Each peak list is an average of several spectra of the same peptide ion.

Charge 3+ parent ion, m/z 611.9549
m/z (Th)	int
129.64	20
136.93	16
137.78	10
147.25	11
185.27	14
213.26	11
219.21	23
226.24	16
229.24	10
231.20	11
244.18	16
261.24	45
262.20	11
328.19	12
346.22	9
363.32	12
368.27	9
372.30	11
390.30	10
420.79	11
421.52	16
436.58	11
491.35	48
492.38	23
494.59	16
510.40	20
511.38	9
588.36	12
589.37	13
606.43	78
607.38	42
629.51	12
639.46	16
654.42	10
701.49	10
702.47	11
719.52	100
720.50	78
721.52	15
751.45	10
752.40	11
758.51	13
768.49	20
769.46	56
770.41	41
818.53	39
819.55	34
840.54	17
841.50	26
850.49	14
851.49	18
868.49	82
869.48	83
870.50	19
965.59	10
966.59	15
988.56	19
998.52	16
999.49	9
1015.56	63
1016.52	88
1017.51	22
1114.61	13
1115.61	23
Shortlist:
  SSLN(deam)HDDVFVLDTENK (firm, 98%)
PTMs: deamidation on N4
Formula: C78H120N20O31
Backbone bonds with an ion: 8 of 15
Residues whose order the peaks leave open: S1-D6, D7-V8, L11-D12
Explained peaks: 147.25 -> y1, 261.24 -> y2, 328.19 -> b6++, 372.30 -> y3-H2O, 390.30 -> y3, 491.35 -> y4, 588.36 -> y5-H2O, 589.37 -> y5-NH3, 701.49 -> y6-H2O, 702.47 -> y6-NH3, 719.52 -> y6, 752.40 -> b7-H2O, 818.53 -> y7, 851.49 -> b8-H2O, 869.48 -> b8, 870.50 -> b8 M+1, 965.59 -> y8, 998.52 -> b9-H2O, 999.49 -> b9-H2O M+1, 1016.52 -> b9, 1017.51 -> b9 M+1, 1115.61 -> b10

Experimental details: The sample derives from Zea mays. Ions fragmented via HCD. Fragments were measured at unit resolution, so match them within 0.5 m/z.